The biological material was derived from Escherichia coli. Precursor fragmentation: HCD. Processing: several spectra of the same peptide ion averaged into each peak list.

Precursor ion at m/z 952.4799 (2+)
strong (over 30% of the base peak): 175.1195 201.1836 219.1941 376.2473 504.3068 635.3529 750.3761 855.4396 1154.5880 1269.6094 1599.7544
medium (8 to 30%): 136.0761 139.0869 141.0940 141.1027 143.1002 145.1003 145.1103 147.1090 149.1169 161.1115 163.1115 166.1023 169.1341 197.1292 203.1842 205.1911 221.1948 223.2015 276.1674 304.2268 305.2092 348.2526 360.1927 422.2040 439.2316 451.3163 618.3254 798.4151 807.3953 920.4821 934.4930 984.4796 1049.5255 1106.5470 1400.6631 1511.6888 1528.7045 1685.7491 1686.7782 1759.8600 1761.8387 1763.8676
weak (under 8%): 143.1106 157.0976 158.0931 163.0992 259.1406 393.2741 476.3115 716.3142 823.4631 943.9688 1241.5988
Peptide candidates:
1. (+304.21)-AQMDGLEGYPVYTR - 0.99
Modifications: an iTRAQ 8-plex tag on the N-terminus; Chemical formula: C77[13C]7H130N21[15N]O26S; Explained intensity: 60%; Backbone bonds with an ion: 12 of 13; Residues the ladder does not order: P10-V11
Peak annotations:
mz,ion
175.1195,y1
276.1674,y2
439.2316,y3
798.4151,y6
855.4396,y7
984.4796,y8
1154.5880,y10
1400.6631,y12
1528.7045,y13
376.2473,b1
504.3068,b2
635.3529,b3
750.3761,b4
807.3953,b5
920.4821,b6
1049.5255,b7
1106.5470,b8
1269.6094,b9
158.0931,y1-NH3
259.1406,y2-NH3
422.2040,y3-NH3
1511.6888,y13-NH3
618.3254,b3-NH3
348.2526,a1
476.3115,a2
1241.5988,a9
943.9688,p-NH3^2
169.1341,PV-CO internal
197.1292,PV internal
360.1927,YPV internal
136.0761,imm(Y)
305.2092,cleaved tag